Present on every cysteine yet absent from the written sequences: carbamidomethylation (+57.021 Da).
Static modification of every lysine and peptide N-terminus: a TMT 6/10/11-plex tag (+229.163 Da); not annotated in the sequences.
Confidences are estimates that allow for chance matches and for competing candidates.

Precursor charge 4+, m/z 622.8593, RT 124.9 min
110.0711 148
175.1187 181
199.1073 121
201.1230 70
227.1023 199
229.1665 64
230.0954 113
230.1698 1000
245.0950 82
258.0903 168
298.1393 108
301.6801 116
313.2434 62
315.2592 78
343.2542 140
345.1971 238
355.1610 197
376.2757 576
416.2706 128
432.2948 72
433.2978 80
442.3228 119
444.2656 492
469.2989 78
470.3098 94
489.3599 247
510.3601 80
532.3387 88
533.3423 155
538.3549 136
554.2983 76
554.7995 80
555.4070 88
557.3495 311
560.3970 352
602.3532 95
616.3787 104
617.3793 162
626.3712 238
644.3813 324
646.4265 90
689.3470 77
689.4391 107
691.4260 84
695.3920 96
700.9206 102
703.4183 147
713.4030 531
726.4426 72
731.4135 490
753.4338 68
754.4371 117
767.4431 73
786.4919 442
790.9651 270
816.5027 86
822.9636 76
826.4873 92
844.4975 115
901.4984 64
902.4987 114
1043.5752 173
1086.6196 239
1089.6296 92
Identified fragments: 376.28: y1 +K, 489.36: y2 +I, 560.40: y3 +A, 689.44: y4 +E, 786.49: y5 +P, 1043.58: y7 +PC, 700.92: y8(2+) +K, 822.96: y10(2+) +PM[Oxidation], 345.20: b1 +D, 444.27: b2 +V, 557.35: b3 +L, 644.38: b4 +S, 731.41: b5 +S, 844.50: b6 +L, 790.97: y10-CH4SO(2+), 626.37: b4-H2O, 713.40: b5-H2O, 826.49: b6-H2O, 416.27: a2, 703.42: a5, 816.50: a6, 199.11: int. PE-CO, 201.12: int. LS, 227.10: int. PE, 230.10: int. PC-CO, 245.10: int. PM[Oxidation], 258.09: int. PC, 298.14: int. PEA, 602.35: int. PM[Oxidation]K, 230.17: cleaved tag
Candidate: DVLSSLPM[Oxidation]KPCPEAIK (confident, 99%)
Mods: oxidation on M8
Observed mass: 2487.408 Da
Order not shown by the fragments: P7-M8, P10-C11

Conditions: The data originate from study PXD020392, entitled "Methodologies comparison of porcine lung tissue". The sample material stems from Sus scrofa domesticus. The peptides come from proteins digested with trypsin. Instrument used: Orbitrap Fusion Lumos. Fragmentation used: HCD.